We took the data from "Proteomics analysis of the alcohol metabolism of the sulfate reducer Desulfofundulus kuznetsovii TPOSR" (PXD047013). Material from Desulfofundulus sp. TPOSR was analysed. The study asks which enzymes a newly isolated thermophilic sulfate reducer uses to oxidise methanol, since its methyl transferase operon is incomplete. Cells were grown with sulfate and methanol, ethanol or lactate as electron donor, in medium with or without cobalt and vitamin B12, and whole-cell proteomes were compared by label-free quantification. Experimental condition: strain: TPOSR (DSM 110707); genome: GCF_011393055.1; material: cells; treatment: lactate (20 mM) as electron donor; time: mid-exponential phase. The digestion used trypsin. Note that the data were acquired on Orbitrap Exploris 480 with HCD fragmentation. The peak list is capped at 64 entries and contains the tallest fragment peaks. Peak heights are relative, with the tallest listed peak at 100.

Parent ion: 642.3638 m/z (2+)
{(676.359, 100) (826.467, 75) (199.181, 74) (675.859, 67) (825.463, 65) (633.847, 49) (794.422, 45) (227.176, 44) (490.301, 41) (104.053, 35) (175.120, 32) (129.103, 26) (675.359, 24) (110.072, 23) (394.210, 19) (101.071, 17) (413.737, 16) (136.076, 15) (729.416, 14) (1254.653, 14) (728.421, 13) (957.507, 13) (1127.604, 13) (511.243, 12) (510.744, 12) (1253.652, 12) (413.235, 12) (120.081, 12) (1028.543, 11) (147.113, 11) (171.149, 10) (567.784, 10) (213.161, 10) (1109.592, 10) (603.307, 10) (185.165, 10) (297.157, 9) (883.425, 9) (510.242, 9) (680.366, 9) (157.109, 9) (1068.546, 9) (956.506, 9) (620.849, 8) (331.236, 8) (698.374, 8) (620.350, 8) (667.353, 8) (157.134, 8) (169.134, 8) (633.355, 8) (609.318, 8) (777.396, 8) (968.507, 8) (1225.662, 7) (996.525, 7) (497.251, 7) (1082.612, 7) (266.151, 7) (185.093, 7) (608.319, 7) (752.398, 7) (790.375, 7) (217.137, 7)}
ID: RVYIFDTTLR [0.99]
Mass error: +7.5 ppm; Explained intensity: 22%; Cleavages seen: 6 of 9; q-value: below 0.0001; Precursor neutral mass: 1282.713 Da; Residues whose order the peaks leave open: Y3-I4, F5-D6
Peak assignments: 120.081 is immonium F | 136.076 is immonium Y | 157.109 is y1-H2O | 175.120 is y1 | 490.301 is y4 | 633.355 is precursor-H2O^2 | 633.847 is precursor-NH3^2 | 752.398 is y6 | 777.396 is b6-NH3 | 794.422 is b6 | 996.525 is b8 | 1028.543 is y8 | 1109.592 is b9 | 1127.604 is y9